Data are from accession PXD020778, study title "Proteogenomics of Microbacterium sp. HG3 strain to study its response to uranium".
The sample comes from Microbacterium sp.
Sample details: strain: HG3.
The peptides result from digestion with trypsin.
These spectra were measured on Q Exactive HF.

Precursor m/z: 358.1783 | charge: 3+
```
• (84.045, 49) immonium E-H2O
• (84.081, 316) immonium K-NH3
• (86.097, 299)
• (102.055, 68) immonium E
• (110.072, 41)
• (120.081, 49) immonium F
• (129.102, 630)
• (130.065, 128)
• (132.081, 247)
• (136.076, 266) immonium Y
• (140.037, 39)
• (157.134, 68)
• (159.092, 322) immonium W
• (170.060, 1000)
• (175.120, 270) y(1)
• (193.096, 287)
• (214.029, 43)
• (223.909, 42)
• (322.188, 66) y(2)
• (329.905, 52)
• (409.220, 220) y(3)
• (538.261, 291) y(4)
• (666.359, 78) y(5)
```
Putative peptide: WGYKESFR (99%)
PTMs: none
Elemental formula: C51H69N13O13
Matched intensity: 41%
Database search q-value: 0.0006
Stretches of unproven order: W1-Y3